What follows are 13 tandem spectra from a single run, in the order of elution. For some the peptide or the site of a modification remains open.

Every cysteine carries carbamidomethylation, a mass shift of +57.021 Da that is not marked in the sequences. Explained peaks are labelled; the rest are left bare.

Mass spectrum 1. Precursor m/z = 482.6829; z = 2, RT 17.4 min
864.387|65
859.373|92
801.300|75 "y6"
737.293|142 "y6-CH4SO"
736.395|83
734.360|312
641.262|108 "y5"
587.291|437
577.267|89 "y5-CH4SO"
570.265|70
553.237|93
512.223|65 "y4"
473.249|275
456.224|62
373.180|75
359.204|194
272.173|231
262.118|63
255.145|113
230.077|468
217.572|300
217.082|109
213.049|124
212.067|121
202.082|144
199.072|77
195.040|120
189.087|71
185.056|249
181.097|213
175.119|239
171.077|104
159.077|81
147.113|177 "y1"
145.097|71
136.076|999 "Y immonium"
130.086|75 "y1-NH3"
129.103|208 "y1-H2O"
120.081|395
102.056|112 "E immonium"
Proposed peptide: YCESMM(+15.99)K [45%]; alternatively YCESM(+15.99)MK [45%]
The fragments leave the site open.

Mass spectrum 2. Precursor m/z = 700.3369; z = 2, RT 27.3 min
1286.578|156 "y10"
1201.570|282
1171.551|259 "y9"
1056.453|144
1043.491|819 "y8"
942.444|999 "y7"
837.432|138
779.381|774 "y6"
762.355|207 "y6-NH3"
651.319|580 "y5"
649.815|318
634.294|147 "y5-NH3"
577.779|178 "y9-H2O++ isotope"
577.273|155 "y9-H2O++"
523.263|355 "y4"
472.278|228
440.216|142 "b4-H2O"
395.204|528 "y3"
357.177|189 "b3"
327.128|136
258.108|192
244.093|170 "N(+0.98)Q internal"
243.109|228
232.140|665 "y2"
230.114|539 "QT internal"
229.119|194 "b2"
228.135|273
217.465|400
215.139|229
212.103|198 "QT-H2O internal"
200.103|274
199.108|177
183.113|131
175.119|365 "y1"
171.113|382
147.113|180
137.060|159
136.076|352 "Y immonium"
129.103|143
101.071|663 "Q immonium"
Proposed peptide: IN(+0.98)QTYQQQYGR [99%]
Modified residues: deamidation on N2 | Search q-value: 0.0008 | Order not shown by the fragments: none

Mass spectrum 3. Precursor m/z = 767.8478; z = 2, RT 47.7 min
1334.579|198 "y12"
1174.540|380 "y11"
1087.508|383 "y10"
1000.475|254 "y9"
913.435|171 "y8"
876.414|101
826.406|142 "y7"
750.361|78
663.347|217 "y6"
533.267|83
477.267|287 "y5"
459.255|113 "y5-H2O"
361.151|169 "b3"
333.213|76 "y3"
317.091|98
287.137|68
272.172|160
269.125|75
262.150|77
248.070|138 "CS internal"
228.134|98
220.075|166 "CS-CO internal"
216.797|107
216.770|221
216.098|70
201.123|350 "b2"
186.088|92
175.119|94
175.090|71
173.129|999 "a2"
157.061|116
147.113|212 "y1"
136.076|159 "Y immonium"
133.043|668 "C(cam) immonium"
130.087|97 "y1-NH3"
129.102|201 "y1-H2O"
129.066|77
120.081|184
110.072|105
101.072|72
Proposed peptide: SICSSSSYWGSSVK [99%]
Modified residues: only the fixed ones | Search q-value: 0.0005 | Order not shown by the fragments: S1-I2, G10-S11, S12-V13

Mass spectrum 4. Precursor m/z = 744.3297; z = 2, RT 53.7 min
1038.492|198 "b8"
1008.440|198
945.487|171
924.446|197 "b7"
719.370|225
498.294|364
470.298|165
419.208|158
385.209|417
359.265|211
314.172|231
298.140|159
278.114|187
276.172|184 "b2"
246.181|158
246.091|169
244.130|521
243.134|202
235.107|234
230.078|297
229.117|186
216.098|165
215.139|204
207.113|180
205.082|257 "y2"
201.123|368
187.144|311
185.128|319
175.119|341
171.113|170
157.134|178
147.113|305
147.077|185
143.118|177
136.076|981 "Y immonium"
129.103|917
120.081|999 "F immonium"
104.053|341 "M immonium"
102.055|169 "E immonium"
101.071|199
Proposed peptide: FKLEENYNMNDA [70%]

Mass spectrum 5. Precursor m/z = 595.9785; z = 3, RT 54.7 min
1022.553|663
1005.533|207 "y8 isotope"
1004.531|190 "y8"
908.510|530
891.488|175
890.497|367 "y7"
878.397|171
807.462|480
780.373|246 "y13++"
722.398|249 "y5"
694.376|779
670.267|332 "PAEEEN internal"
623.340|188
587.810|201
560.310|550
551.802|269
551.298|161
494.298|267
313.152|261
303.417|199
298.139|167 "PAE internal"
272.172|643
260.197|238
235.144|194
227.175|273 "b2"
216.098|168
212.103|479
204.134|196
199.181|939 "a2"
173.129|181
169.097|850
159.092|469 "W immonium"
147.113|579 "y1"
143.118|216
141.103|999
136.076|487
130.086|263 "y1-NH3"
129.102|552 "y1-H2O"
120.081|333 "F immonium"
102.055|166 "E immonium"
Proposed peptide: IIPAEEENPAFWNKK [90%]
Modified residues: none | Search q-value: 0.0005 | Order not shown by the fragments: P3-E7, P9-A10, F11-K14

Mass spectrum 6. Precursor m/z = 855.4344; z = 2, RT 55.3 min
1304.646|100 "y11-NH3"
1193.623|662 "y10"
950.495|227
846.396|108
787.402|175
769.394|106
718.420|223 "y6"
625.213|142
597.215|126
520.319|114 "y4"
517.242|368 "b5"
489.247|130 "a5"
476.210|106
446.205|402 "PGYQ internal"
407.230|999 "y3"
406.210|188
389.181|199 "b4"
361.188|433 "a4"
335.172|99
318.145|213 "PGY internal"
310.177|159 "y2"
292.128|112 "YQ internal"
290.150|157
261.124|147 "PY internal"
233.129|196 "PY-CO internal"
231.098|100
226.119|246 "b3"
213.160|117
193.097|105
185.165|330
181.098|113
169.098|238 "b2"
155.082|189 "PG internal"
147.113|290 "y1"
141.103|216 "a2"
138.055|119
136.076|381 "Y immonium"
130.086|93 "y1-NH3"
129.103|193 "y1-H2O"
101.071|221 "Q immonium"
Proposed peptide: APGYQPTYNPTLPYK [99%]
Modified residues: none | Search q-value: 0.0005 | Order not shown by the fragments: A1-P2, P6-N9, P10-T11

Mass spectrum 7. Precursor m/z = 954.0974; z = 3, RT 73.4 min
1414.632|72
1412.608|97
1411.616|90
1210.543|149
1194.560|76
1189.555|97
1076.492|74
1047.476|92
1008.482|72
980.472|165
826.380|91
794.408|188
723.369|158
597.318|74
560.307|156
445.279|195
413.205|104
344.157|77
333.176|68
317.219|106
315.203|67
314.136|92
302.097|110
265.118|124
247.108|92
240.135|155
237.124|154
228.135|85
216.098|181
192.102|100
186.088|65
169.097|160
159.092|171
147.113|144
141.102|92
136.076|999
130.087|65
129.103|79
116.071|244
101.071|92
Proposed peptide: no peptide assigned

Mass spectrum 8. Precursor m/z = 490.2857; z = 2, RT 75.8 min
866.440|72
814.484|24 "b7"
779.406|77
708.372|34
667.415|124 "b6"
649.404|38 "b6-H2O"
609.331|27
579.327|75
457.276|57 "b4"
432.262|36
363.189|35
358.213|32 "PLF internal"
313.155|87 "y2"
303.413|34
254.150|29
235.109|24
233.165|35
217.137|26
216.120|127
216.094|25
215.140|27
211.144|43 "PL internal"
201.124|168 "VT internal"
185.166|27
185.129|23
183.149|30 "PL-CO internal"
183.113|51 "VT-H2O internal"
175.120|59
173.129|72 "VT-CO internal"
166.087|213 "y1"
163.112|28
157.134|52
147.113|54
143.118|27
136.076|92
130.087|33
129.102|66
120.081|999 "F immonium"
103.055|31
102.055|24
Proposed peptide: KQVTPLFF [40%]

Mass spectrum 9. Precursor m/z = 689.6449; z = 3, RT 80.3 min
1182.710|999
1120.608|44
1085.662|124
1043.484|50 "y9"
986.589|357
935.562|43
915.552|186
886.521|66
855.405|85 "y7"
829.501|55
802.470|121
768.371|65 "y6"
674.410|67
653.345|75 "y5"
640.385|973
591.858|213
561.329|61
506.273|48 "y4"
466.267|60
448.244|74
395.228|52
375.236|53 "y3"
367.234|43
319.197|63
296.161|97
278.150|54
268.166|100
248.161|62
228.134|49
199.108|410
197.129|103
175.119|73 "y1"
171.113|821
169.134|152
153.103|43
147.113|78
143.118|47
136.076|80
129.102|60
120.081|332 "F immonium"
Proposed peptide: VCDGSLGSFTSTSN(+0.98)FMSIR [90%]
Modified residues: deamidation on N14 | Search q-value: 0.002 | Order not shown by the fragments: V1-T10, S11-T12, S17-I18

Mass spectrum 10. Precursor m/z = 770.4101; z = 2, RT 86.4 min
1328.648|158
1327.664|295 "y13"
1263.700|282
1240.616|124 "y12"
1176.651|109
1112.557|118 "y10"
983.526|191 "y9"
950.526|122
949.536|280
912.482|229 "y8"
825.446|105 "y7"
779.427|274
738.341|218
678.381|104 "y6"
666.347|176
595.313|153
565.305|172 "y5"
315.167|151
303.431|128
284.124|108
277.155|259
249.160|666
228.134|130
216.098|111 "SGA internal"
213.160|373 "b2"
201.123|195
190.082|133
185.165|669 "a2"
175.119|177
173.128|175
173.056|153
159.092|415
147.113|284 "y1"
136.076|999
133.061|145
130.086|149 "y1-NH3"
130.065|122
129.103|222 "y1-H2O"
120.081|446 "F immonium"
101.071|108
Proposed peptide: VLSGAEASFLSSMIK [99%]
Modified residues: none | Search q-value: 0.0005 | Order not shown by the fragments: V1-L2, G4-A5, S11-I14

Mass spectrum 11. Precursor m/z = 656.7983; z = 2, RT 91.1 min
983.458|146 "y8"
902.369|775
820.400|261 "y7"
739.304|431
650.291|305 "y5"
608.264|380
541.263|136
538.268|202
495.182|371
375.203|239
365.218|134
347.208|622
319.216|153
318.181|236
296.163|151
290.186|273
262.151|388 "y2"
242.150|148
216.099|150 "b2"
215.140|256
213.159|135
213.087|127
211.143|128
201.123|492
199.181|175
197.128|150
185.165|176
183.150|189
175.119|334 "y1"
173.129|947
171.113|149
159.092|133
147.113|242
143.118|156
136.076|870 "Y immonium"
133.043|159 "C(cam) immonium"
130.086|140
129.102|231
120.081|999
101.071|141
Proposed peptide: NTNYGICLDSR [90%]
Modified residues: only the fixed ones | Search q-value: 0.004 | Order not shown by the fragments: N1-T2, G5-I6, C7-D9

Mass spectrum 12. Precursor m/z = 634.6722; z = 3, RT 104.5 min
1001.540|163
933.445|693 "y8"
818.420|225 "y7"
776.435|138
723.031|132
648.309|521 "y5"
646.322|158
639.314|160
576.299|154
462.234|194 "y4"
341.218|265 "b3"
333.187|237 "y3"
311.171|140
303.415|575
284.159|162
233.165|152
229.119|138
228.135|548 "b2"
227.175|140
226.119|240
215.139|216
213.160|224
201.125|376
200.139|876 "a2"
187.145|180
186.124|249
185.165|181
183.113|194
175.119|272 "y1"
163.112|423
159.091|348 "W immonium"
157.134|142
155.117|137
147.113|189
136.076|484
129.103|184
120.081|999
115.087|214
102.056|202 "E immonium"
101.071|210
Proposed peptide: NILSTIVDIN(+0.98)GIWEGTR [99%]
Modified residues: deamidation on N10 | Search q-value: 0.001 | Order not shown by the fragments: N1-I2, S4-I9, G11-I12, G15-T16

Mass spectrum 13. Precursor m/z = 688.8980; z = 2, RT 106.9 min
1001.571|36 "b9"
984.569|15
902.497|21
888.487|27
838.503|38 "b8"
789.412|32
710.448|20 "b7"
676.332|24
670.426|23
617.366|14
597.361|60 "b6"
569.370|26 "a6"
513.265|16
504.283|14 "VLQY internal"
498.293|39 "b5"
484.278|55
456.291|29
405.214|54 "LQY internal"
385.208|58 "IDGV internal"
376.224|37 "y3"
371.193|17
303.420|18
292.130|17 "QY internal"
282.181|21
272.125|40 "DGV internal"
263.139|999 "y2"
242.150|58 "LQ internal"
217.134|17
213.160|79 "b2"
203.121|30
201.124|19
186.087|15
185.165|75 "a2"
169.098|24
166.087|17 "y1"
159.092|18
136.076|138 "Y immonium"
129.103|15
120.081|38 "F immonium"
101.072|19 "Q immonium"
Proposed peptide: VLIDGVLQYLPF [99%]
Modified residues: none | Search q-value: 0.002 | Order not shown by the fragments: V1-L2, I3-G5

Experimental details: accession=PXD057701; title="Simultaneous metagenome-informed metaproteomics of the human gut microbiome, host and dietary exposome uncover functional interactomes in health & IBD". The study covers Homo sapiens and Mus musculus. Peptides were produced with trypsin as the protease. The data were collected using HCD fragmentation.